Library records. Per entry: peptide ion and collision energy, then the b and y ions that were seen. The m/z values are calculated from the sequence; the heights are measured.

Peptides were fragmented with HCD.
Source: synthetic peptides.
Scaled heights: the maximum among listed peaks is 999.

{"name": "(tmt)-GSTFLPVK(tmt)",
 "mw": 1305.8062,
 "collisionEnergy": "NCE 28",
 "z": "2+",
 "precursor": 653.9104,
 "peak_mz": [287.192, 374.224, 376.276, 475.271, 475.344, 572.397, 622.340, 685.481, 735.424, 832.549, 931.545, 933.597, 1020.629],
 "RelativeIntensity": [60, 90, 340, 120, 20, 999, 360, 190, 689, 80, 120, 30, 20],
 "label": ["b(1)", "b(2)", "y(1)", "b(3)", "y(2)", "y(3)", "b(4)", "y(4)", "b(5)", "y(5)", "b(7)", "y(6)", "y(7)"]}

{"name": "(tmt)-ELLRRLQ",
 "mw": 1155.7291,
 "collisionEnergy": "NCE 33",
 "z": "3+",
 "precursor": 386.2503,
 "peak_mz": [147.076, 260.160, 343.227, 359.213, 371.245, 399.769, 416.262, 449.295, 472.297, 505.837, 585.381],
 "RelativeIntensity": [90, 30, 130, 410, 999, 150, 70, 100, 360, 100, 40],
 "label": ["y(1)", "y(2)", "y(5)^2", "b(1)", "b(4)^2", "y(6)^2", "y(3)", "b(5)^2", "b(2)", "b(6)^2", "b(3)"]}

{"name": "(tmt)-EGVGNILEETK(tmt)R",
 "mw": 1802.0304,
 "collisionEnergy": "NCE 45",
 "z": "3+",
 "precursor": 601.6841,
 "peak_mz": [175.119, 266.692, 317.216, 359.213, 381.737, 416.234, 502.801, 515.303, 532.377, 559.343, 572.324, 633.424, 644.875, 686.367, 694.409, 722.920, 762.467, 799.451, 814.967, 891.510, 912.535, 1004.594, 1041.578, 1117.678, 1170.620, 1231.721, 1288.742, 1444.832],
 "RelativeIntensity": [589, 30, 70, 220, 90, 280, 40, 220, 20, 20, 380, 70, 30, 999, 10, 70, 80, 220, 50, 150, 70, 130, 80, 40, 40, 40, 140, 30],
 "label": ["y(1)", "y(2)^2", "y(3)^2", "b(1)", "y(4)^2", "b(2)", "y(6)^2", "b(3)", "y(2)", "y(7)^2", "b(4)", "y(3)", "y(9)^2", "b(5)", "y(10)^2", "y(11)^2", "y(4)", "b(6)", "b(11)^2", "y(5)", "b(7)", "y(6)", "b(8)", "y(7)", "b(9)", "y(8)", "y(9)", "y(11)"]}

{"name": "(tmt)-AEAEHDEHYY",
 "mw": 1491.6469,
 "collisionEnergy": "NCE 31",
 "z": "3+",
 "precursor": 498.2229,
 "peak_mz": [182.081, 301.207, 345.145, 384.198, 430.250, 432.170, 441.711, 482.203, 501.287, 506.233, 532.209, 574.762, 611.246, 630.330, 656.294, 726.273, 767.389, 863.332, 882.415, 992.374, 1011.458],
 "RelativeIntensity": [180, 30, 260, 100, 200, 100, 420, 30, 280, 839, 10, 999, 20, 599, 60, 140, 110, 80, 340, 20, 609],
 "label": ["y(1)", "b(1)", "y(2)", "b(5)^2", "b(2)", "y(6)^2", "b(6)^2", "y(3)", "b(3)", "b(7)^2", "y(8)^2", "b(8)^2", "y(4)", "b(4)", "b(9)^2", "y(5)", "b(5)", "y(6)", "b(6)", "y(7)", "b(7)"]}

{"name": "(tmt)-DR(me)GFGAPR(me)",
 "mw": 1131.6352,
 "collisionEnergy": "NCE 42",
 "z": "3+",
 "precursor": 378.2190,
 "peak_mz": [189.135, 258.161, 286.187, 286.671, 309.672, 345.197, 357.224, 360.206, 388.716, 394.730, 414.246, 424.235, 561.314, 618.336, 776.425],
 "RelativeIntensity": [839, 120, 490, 50, 400, 589, 140, 70, 360, 170, 999, 80, 230, 390, 70],
 "label": ["y(1)", "b(2)^2", "y(2)", "b(3)^2", "y(6)^2", "b(1)", "y(3)", "b(4)^2", "b(5)^2", "y(7)^2", "y(4)", "b(6)^2", "y(5)", "y(6)", "b(5)"]}

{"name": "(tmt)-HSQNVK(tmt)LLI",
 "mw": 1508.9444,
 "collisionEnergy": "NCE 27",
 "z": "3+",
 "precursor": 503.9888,
 "peak_mz": [132.102, 245.186, 291.664, 348.685, 358.270, 367.229, 398.219, 576.848, 582.320, 633.390, 689.932, 696.363, 715.528, 814.596, 928.639],
 "RelativeIntensity": [95, 238, 285, 857, 48, 95, 476, 999, 95, 857, 143, 95, 381, 48, 48],
 "label": ["y(1)", "y(2)", "b(3)^2", "b(4)^2", "y(3)", "b(1)", "b(5)^2", "b(6)^2", "b(3)", "b(7)^2", "b(8)^2", "b(4)", "y(4)", "y(5)", "y(6)"]}

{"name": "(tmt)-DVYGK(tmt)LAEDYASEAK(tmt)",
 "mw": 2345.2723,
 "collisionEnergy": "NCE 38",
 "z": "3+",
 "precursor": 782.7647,
 "peak_mz": [345.197, 376.276, 444.266, 447.313, 511.308, 567.850, 576.355, 603.368, 607.329, 663.387, 667.890, 725.403, 734.425, 806.935, 841.972, 842.453, 870.483, 885.969, 897.488, 950.491, 952.014, 986.009, 1001.549, 1012.515, 1021.608, 1134.692, 1141.557, 1212.595, 1325.679, 1449.799],
 "RelativeIntensity": [919, 549, 360, 579, 320, 240, 150, 240, 180, 350, 200, 999, 240, 180, 20, 130, 70, 60, 300, 100, 70, 50, 80, 110, 30, 20, 80, 90, 30, 20],
 "label": ["b(1)", "y(1)", "b(2)", "y(2)", "b(5)^2", "b(6)^2", "y(3)", "b(7)^2", "b(3)", "y(4)", "b(8)^2", "b(9)^2", "y(5)", "b(10)^2", "y(11)^2", "b(11)^2", "y(12)^2", "b(12)^2", "y(6)", "b(13)^2", "y(13)^2", "b(14)^2", "y(14)^2", "y(7)", "b(5)", "b(6)", "y(8)", "y(9)", "y(10)", "b(9)"]}

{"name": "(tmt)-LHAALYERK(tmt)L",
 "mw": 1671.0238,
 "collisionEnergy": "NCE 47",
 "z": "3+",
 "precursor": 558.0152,
 "peak_mz": [132.102, 240.660, 276.179, 311.697, 323.234, 343.254, 368.239, 387.755, 469.287, 480.313, 489.360, 551.350, 561.348, 596.866, 622.387, 645.461, 665.396, 735.471, 937.567, 1027.577, 1050.651, 1121.688, 1192.725],
 "RelativeIntensity": [140, 959, 709, 460, 90, 909, 90, 50, 40, 999, 400, 490, 50, 120, 579, 110, 230, 180, 100, 60, 70, 130, 110],
 "label": ["y(1)", "b(2)^2", "b(3)^2", "b(4)^2", "y(3)^2", "b(1)", "b(5)^2", "y(4)^2", "y(5)^2", "b(2)", "y(2)", "b(3)", "y(7)^2", "y(8)^2", "b(4)", "y(3)", "y(9)^2", "b(5)", "y(5)", "b(7)", "y(6)", "y(7)", "y(8)"]}

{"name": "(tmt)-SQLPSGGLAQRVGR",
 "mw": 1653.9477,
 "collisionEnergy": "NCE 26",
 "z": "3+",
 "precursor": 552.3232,
 "peak_mz": [445.261, 549.312, 558.345, 740.925, 856.473],
 "RelativeIntensity": [333, 666, 999, 666, 666],
 "label": ["b(2)", "y(11)^2", "b(3)", "b(13)^2", "b(7)"]}

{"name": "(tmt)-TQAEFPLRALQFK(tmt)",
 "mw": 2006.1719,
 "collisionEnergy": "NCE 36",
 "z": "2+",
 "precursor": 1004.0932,
 "peak_mz": [331.218, 376.276, 459.276, 523.344, 530.314, 601.385, 651.403, 659.356, 674.919, 742.925, 806.425, 816.459, 835.524, 1104.709, 1172.662, 1201.762, 1348.830, 1477.873, 1548.910],
 "RelativeIntensity": [450, 999, 340, 380, 220, 480, 290, 779, 649, 190, 529, 120, 330, 110, 130, 420, 549, 190, 190],
 "label": ["b(1)", "y(1)", "b(2)", "y(2)", "b(3)", "y(8)^2", "y(3)", "b(4)", "y(9)^2", "b(11)^2", "b(5)", "b(12)^2", "y(5)", "y(7)", "b(8)", "y(8)", "y(9)", "y(10)", "y(11)"]}